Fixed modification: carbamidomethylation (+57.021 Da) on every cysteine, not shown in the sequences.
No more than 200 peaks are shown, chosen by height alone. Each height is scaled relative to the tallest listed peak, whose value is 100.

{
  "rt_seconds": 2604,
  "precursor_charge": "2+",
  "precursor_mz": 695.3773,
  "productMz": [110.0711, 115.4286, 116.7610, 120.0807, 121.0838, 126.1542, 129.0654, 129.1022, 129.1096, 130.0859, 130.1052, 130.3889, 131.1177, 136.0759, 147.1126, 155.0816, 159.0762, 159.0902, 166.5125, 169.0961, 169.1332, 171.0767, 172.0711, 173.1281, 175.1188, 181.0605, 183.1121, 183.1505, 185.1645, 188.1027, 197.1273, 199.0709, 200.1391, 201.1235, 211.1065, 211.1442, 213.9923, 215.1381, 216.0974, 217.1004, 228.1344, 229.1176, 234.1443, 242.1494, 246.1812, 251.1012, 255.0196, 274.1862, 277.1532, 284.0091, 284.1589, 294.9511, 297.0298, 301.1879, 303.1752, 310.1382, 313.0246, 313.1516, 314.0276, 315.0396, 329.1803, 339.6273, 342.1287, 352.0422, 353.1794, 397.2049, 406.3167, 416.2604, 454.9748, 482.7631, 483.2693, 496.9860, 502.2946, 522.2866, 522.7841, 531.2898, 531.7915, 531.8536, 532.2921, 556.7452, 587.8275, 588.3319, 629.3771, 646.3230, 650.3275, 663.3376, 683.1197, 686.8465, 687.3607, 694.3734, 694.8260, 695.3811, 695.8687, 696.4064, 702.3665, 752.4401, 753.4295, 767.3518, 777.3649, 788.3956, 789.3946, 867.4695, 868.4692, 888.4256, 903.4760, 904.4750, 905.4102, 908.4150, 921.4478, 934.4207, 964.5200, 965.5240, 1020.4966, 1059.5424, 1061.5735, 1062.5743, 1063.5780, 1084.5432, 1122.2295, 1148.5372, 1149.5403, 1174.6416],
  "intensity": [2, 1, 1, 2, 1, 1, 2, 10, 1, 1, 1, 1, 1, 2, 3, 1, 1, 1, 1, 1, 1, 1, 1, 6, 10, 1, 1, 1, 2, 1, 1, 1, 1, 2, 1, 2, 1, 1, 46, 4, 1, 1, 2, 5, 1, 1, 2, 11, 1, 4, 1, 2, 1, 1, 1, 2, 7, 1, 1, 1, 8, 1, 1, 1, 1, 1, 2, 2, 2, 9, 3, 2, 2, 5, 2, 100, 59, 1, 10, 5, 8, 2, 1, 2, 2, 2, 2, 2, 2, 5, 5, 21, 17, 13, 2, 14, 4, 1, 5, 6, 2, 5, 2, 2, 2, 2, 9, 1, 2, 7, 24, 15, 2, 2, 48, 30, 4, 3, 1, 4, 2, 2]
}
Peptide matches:
  TNLPPDHLVEVR (high)
Monoisotopic mass: 1388.7412 Da | Error: -0.8 ppm | Share of listed intensity explained: 68% | Backbone bonds with an ion: 8 of 11 | Protein match: Oxysterol-binding protein-related protein 11 (OSBPL11, Q9BXB4) | Location: 210-221
Ions assigned:
ion	m/z
imm. H	110.0711
y1	175.1188
int. LP-CO	183.1505
a2	188.1027
b2-NH3	199.0709
int. NL-CO	200.1391
int. VE-CO	201.1235
int. VE-H2O	211.1065
int. LP	211.1442
b2	216.0974
b2 M+1	217.1004
int. NL	228.1344
int. VE	229.1176
y2	274.1862
a3	301.1879
int. PPD	310.1382
b3	329.1803
y8^2	482.7631
y8^2 M+1	483.2693
y4	502.2946
y9-H2O^2	522.2866
y9-H2O^2 M+1	522.7841
y9^2	531.2898
y9^2 M+1	531.7915
y9^2 M+2	532.2921
y10^2	587.8275
y10^2 M+1	588.3319
prec^2	695.3811
y6	752.4401
y7	867.4695
y7 M+1	868.4692
y8	964.5200
y8 M+1	965.5240
y9	1061.5735
y9 M+1	1062.5743
y9 M+2	1063.5780

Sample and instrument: Sample source (organism): Homo sapiens. The protease used was trypsin. Peptide fragmentation: HCD.